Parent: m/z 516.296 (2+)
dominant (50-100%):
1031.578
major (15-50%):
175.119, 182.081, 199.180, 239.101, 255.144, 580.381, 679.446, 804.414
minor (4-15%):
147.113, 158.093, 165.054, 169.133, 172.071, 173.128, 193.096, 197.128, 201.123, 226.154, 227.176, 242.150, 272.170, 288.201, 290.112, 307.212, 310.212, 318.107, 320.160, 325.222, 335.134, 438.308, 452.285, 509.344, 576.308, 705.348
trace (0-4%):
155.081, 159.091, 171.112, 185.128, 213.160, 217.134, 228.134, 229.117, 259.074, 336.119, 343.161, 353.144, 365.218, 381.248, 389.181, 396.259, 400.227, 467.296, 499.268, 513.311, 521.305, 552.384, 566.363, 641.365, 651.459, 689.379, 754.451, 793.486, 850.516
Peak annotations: 182.081 y1 | 239.101 y2 | 353.144 y3 | 226.154 b2 | 325.222 b3 | 438.308 b4 | 509.344 b5 | 580.381 b6 | 679.446 b7 | 793.486 b8 | 850.516 b9 | 335.134 y3-H2O | 336.119 y3-NH3 | 307.212 b3-H2O | 552.384 a6 | 1031.578 p | 242.150 internal-AAV | 310.212 internal-PVI | 381.248 internal-PVIA | 452.285 internal-PVIAA
Assignment: KPVIAAVNGY
Probability: 99%
Modifications: none
Intensity explained: 48%
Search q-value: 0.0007
From protein: Enoyl-CoA hydratase, mitochondrial (ECHS1, P30084)
Species: Homo sapiens
Neutral mass: 1030.577 Da
Cleavage: one end was not made by the enzyme

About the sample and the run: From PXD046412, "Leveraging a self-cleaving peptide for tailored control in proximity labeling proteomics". The sample was sourced from Homo sapiens. Conditions of this sample: material: cells; extract: streptavidin pull-down of biotinylated proteins. Protease: trypsin. Spectra were acquired on Q Exactive HF. The software merged each recognised isotope cluster into one peak at charge 1.